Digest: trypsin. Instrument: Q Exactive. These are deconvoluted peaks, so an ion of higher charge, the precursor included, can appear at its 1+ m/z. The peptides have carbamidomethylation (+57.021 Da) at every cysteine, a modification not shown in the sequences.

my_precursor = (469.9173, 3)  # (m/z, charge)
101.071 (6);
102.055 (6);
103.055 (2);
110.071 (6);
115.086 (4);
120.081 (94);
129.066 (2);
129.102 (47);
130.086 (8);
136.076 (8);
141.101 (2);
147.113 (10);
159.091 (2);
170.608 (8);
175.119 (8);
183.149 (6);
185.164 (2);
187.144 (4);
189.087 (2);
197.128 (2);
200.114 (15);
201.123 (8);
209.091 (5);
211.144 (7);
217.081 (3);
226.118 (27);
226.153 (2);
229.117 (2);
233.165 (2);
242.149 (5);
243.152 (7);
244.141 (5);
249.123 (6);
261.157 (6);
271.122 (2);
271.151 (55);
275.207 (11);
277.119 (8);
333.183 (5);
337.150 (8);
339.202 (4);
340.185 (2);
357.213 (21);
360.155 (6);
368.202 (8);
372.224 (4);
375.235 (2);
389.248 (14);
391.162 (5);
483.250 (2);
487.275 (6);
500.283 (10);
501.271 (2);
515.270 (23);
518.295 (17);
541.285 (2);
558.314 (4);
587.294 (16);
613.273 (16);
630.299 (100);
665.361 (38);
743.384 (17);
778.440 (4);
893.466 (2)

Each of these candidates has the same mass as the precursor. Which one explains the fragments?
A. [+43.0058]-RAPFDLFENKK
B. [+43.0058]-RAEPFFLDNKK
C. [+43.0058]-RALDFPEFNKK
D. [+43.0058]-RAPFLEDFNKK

Answer: A
Matching the b and y ions to the spectrum gives 14 for A, 6 for B, 8 for C and 8 for D.

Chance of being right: 85%
Fragment assignments: y1 147.113, y2 275.207, y3 389.248, y4 518.295, y5 665.361, y5²⁺ 333.183, y6 778.440, y7 893.466, b1 200.114, b2 271.151, b3 368.202, b4 515.270, b5 630.299, b6 743.384, y1-H2O 129.102, y1-NH3 130.086, y3-NH3 372.224, y4-H2O 500.283, y4-NH3 501.271, b5-NH3 613.273, a2 243.152, a4 487.275, int(DL-CO) 201.123, int(DL) 229.117, int(LF-CO) 233.165, int(FE-CO) 249.123, int(LF) 261.157, int(FE) 277.119, int(PFD) 360.155, int(FEN) 391.162, immonium E 102.055, immonium F 120.081